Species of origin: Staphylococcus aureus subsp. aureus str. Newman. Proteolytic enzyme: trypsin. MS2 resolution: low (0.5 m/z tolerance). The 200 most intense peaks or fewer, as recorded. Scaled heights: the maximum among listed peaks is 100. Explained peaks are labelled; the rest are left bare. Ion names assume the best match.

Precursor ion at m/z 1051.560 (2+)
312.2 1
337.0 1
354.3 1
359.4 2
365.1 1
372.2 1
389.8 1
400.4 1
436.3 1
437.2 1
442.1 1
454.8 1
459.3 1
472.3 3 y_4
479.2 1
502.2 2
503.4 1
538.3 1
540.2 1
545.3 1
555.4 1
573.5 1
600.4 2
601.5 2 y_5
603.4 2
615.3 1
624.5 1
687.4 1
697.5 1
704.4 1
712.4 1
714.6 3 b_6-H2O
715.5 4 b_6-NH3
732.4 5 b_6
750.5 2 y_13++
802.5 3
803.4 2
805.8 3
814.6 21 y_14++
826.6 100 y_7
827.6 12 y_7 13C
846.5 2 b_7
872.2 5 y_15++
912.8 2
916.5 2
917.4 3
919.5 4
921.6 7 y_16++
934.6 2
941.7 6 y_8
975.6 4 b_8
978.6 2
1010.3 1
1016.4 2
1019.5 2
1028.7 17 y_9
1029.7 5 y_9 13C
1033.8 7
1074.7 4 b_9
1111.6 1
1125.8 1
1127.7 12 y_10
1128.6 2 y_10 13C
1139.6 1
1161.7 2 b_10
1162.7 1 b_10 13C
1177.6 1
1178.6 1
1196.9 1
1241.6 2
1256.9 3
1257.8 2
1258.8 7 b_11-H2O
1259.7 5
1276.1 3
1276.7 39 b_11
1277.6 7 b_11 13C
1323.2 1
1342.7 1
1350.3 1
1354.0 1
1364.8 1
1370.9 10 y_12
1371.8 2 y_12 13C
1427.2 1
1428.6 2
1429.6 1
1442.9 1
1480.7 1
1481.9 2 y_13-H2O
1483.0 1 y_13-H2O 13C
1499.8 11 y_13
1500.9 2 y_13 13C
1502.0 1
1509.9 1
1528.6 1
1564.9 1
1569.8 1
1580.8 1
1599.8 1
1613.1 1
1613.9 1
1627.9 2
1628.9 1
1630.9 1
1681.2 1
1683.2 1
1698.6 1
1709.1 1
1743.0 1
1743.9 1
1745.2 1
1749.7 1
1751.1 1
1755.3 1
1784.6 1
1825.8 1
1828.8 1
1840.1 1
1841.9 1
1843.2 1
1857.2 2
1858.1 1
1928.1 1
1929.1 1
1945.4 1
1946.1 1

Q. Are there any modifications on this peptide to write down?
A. No, there is none to report.

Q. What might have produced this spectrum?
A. FIVDKENEVSDPKELIAR (prob. 99%)

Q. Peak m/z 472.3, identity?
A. m/z 472.3 is due to y_4, that is, the last 4 residues (LIAR), charge 1+.

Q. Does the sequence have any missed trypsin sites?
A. 2 missed: after K5 and K13.